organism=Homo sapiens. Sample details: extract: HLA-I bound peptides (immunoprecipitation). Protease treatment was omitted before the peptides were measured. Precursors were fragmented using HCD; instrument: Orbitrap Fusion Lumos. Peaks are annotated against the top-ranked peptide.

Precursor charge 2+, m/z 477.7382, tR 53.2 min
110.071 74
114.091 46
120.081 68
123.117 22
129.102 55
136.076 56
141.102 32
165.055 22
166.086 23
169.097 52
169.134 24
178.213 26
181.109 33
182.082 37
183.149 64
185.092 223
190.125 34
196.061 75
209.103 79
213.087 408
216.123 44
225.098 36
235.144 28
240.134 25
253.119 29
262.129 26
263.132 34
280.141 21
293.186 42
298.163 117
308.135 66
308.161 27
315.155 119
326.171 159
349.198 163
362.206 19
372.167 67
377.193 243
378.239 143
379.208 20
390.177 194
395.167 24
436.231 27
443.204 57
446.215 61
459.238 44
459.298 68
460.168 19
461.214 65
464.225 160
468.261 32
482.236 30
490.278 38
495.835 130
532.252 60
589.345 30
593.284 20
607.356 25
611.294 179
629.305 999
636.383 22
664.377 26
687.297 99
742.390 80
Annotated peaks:
166.086  y(1) +F
253.119  y(2) +S
390.177  y(3) +H
461.214  y(4) +A
532.252  y(5) +A
629.305  y(6) +P
315.155  y(6)^2
742.390  y(7) +I
213.087  b(2) +DP
326.171  b(3) +I
372.167  y(3)-H2O
443.204  y(4)-H2O
611.294  y(6)-H2O
308.161  b(3)-H2O
185.092  a(2)
141.102  internal PA-CO
169.097  internal PA
181.109  internal AH-CO
209.103  internal AH
225.098  internal HS
240.134  internal PAA
280.141  internal AAH
377.193  internal PAAH
464.225  internal PAAHS
110.071  imm. H
120.081  imm. F
Peptide: DPIPAAHSF - 99%
Modified residues: none
Formula: C44H63N11O13
Error: +1.2 ppm
Bond coverage: 7 of 8
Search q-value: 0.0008
Protein: Integrator complex assembly factor BRAT1 (BRAT1, Q6PJG6)
Residues: 251-259
Taxon: Homo sapiens
Stretches of unproven order: D1-P2